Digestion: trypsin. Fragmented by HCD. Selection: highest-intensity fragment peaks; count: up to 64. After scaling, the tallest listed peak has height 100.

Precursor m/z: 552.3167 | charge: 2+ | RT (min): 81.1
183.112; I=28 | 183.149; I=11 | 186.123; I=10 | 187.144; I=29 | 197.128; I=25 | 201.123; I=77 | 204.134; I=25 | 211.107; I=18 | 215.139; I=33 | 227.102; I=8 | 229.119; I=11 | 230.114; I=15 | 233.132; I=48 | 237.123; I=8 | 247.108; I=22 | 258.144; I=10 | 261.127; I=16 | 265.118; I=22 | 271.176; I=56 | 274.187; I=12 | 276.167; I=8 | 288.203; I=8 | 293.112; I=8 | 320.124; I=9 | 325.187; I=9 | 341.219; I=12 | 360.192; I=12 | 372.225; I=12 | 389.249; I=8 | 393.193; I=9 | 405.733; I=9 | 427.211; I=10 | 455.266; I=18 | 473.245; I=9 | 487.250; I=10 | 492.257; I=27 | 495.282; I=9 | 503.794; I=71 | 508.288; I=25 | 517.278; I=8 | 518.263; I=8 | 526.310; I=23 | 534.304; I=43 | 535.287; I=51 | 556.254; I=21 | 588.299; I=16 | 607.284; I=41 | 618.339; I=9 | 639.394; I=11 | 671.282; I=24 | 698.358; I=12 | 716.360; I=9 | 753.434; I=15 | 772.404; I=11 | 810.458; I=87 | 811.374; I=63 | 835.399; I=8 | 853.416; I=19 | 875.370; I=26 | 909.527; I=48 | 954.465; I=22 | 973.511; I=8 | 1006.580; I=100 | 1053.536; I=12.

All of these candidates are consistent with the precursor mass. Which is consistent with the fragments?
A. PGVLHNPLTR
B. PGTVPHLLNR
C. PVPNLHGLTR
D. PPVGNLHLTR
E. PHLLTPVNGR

(D)

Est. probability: 90%
Marked peaks:
* 276.17 = y2
* 372.23 = y3-NH3
* 389.25 = y3
* 405.73 = y7^2+
* 455.27 = y8^2+
* 495.28 = y9-NH3^2+
* 503.79 = y9^2+
* 526.31 = y4
* 618.34 = internal-PVGNLH
* 639.39 = y5
* 698.36 = b7-NH3
* 753.43 = y6
* 810.46 = y7
* 909.53 = y8
* 1006.58 = y9